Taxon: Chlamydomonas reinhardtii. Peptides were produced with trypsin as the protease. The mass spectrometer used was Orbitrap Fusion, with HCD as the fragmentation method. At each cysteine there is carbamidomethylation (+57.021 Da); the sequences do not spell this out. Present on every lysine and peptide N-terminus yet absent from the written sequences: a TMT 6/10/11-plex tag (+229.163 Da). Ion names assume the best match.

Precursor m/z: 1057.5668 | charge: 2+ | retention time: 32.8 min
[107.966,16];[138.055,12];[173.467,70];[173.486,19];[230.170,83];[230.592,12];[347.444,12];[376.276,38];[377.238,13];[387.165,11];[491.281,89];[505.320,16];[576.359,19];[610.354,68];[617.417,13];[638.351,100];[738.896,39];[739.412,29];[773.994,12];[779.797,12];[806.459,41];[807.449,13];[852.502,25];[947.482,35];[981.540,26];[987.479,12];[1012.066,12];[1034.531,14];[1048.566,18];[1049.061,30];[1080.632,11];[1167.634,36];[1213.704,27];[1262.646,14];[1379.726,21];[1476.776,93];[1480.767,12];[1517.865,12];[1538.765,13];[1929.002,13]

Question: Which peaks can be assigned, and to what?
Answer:
| m/z | ion |
|---|---|
| 376.276 | y1 |
| 505.320 | y2 |
| 576.359 | y3 |
| 739.412 | y4 |
| 852.502 | y5 |
| 981.540 | y6 |
| 1080.632 | y7 |
| 1167.634 | y8 |
| 1379.726 | y10 |
| 1476.776 | y11 |
| 738.896 | y11++ |
| 377.238 | b1 |
| 491.281 | b2 |
| 638.351 | b3 |
| 947.482 | b6 |
| 1034.531 | b7 |
| 1262.646 | b9 |
| 1538.765 | b11 |
| 610.354 | a3 |
| 1048.566 | parent-H2O++ |
| 1049.061 | parent-NH3++ |
| 230.170 | cleaved tag |

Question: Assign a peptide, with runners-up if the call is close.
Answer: FNFPPDSVELYAEK (99%)

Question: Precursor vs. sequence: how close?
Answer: The computed m/z is 1057.5642; the error is therefore +2.5 ppm.

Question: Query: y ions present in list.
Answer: y1, y2, y3, y4, y5, y6, y7, y8, y10 and y11.

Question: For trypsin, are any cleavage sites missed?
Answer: Missed sites: 0.